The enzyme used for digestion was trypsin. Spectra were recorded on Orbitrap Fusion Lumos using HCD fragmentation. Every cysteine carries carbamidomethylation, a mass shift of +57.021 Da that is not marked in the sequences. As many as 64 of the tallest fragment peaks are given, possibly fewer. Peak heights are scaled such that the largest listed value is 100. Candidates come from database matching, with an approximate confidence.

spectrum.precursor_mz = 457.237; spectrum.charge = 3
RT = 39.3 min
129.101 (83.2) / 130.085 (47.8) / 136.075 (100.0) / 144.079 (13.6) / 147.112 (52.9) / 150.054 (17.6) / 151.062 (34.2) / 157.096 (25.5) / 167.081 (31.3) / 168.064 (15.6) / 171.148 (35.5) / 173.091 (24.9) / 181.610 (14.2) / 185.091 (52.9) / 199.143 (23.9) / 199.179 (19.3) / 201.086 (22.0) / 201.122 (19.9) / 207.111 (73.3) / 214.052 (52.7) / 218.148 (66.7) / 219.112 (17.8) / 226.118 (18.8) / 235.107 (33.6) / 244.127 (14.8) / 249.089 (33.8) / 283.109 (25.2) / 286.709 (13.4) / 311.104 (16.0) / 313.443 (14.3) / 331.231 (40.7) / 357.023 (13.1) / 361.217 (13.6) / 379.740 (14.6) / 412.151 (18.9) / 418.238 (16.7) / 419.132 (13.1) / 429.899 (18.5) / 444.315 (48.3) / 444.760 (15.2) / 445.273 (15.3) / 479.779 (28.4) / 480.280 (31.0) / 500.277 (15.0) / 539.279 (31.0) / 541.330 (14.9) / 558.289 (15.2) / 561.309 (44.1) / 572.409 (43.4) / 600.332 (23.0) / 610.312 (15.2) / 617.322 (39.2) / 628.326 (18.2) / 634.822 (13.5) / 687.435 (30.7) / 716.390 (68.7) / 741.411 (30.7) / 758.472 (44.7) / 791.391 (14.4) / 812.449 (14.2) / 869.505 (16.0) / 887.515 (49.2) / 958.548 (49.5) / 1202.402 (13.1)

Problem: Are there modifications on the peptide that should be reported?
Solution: Yes, as follows: oxidation on M2.

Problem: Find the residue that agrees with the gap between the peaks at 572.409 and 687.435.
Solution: The distance between the peaks is 115.026, which fits the residue mass of aspartate (D), 115.027.

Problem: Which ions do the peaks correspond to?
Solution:
m/z 147.112: y1 +K
m/z 218.148: y2 +A
m/z 331.231: y3 +L
m/z 444.315: y4 +L
m/z 572.409: y5 +K
m/z 286.709: y5^2
m/z 687.435: y6 +D
m/z 758.472: y7 +A
m/z 379.740: y7^2
m/z 887.515: y8 +E
m/z 958.548: y9 +A
m/z 479.779: y9^2
m/z 561.309: y10^2 +Y
m/z 634.822: y11^2 +M[+15.9949]
m/z 249.089: b2 +TM[+15.9949]
m/z 412.151: b3 +Y
m/z 129.101: y1-H2O
m/z 130.085: y1-NH3
m/z 201.122: y2-NH3
m/z 869.505: y8-H2O
m/z 185.091: b2-CH4SO
m/z 173.091: int. AE-CO
m/z 201.086: int. AE
m/z 207.111: int. YA-CO
m/z 235.107: int. YA
m/z 244.127: int. DK
m/z 283.109: int. M[+15.9949]Y-CO
m/z 311.104: int. M[+15.9949]Y
m/z 136.075: imm Y
m/z 480.280: y9^2+i

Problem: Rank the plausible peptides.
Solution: {"TM[+15.9949]YAEADKLLAK": "almost certain, 99%"}